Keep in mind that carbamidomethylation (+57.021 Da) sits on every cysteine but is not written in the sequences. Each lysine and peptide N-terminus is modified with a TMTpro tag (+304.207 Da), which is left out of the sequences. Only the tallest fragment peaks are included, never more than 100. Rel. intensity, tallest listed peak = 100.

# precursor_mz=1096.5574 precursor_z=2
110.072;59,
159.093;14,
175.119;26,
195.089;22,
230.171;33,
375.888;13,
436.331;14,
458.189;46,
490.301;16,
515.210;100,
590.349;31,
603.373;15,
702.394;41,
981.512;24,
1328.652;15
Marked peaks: 175.12 = y1; 702.39 = y5; 1328.65 = y11; 490.30 = b2; 603.37 = b3; 159.09 = W immonium
Best match: GQLTCGPVEEDVLWER - highly likely, 90%
Formula: C89[13C]7H151N23[15N]2O31S | Error: +4.5 ppm | Explained intensity: 27% | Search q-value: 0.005 | Source protein: Probable cysteine--tRNA ligase, mitochondrial (Cars2, Q8BYM8) | Observed mass: 2191.100 Da

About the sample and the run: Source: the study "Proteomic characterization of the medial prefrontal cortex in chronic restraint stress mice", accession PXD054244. The sample was prepared from Mus musculus. Proteins were digested with trypsin. Instrument = Orbitrap Fusion Lumos.